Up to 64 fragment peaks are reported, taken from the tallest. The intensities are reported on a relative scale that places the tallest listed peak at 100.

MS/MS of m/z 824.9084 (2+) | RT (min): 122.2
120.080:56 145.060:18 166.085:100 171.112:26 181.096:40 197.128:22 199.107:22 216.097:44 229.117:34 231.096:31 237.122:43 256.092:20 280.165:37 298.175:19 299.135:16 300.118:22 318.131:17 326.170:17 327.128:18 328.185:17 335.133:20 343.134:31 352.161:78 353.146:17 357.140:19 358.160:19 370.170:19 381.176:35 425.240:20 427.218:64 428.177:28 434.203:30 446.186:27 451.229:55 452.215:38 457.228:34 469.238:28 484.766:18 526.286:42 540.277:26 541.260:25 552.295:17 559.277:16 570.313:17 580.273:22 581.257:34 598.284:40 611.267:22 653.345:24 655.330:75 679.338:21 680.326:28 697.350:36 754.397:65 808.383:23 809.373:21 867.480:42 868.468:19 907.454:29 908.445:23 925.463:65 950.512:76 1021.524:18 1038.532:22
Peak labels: 166.09 is y1 +F | 237.12 is y2 +A | 381.18 is y4 +SG | 611.27 is y6 +TE | 370.17 is b4 | 469.24 is b5 +V | 598.28 is b6 +E | 697.35 is b7 +V | 925.46 is b9 +EV | 1038.53 is b10 +L | 352.16 is b4-H2O | 353.15 is b4-NH3 | 451.23 is b5-H2O | 452.22 is b5-NH3 | 580.27 is b6-H2O | 581.26 is b6-NH3 | 679.34 is b7-H2O | 680.33 is b7-NH3 | 808.38 is b8-H2O | 809.37 is b8-NH3 | 907.45 is b9-H2O | 908.45 is b9-NH3 | 1021.52 is b10-NH3 | 145.06 is int(SG) | 171.11 is int(PT-CO) | 181.10 is int(PT-H2O) | 199.11 is int(PT) | 216.10 is int(SGA) | 229.12 is int(VE) | 231.10 is int(TE) | 280.17 is int(PTV-H2O) | 298.18 is int(PTV) | 300.12 is int(TES-H2O) | 318.13 is int(TES) | 328.19 is int(VEV) | 358.16 is int(EVE) | 427.22 is int(PTVE) | 457.23 is int(VEVE) | 526.29 is int(PTVEV) | 655.33 is int(PTVEVE) | 120.08 is Imm-F
ID: GNPTVEVEVLTESGAF
Certainty: very high
Modified residues: none
Precursor mass error: +1.9 ppm
Backbone bonds with an ion: 9 of 15
Precursor neutral mass: 1647.802 Da
Termini: one end was not made by the enzyme

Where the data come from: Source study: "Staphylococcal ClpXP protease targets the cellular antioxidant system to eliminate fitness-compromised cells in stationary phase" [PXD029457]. The sample material stems from Staphylococcus aureus. The proteins underwent trypsin digestion. Measured on Orbitrap Fusion Lumos.